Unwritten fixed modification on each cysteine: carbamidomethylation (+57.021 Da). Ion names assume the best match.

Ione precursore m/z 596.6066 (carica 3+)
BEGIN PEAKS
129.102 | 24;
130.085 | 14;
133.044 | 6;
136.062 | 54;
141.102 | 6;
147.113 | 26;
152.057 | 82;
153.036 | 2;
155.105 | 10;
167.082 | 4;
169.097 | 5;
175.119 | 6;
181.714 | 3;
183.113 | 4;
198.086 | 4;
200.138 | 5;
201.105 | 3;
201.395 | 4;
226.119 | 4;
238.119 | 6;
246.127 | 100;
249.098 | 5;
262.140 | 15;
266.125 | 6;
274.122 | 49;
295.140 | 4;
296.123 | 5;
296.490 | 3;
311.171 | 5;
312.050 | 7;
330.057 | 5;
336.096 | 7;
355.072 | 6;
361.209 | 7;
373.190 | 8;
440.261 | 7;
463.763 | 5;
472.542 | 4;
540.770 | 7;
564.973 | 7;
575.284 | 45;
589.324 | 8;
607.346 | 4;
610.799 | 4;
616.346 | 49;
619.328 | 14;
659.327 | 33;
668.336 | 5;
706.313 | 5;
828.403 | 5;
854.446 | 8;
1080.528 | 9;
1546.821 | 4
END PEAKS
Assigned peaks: 147.113 y1 +K, 262.140 y2 +D, 361.209 y3 +V, 589.324 y5 +VE, 854.446 y7 +QH, 1080.528 y9 +PE, 540.770 y9++, 472.542 y12+++ +PAS(ph), 274.122 b2 +CL, 373.190 b3 +V, 129.102 y1-H2O, 130.085 y1-NH3, 575.284 y10-H3PO4++, 610.799 y11-H3PO4++, 659.327 y12-H3PO4++, 133.044 a1, 246.127 a2, 141.102 int PA-CO, 169.097 int PA, 266.125 int QH, 336.096 int PAS(ph)
Peptide candidates: {"CLVPAS(ph)PEQHVEVDK": "near certain, 99%"}
Chemical formula: C73H119N20O28PS; Monoisotopic mass: 1786.7961 Da; Share of listed intensity explained: 54%; Backbone bonds with an ion: 8 of 14; Observed mass: 1786.798 Da; Stretches of unproven order: C1-L2, P4-S6, P7-E8, Q9-H10, V11-E12

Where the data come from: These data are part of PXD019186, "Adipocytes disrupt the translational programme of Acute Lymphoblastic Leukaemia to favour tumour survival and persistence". The sample was taken from Homo sapiens. The proteins had been digested by trypsin. These spectra were measured on Q Exactive.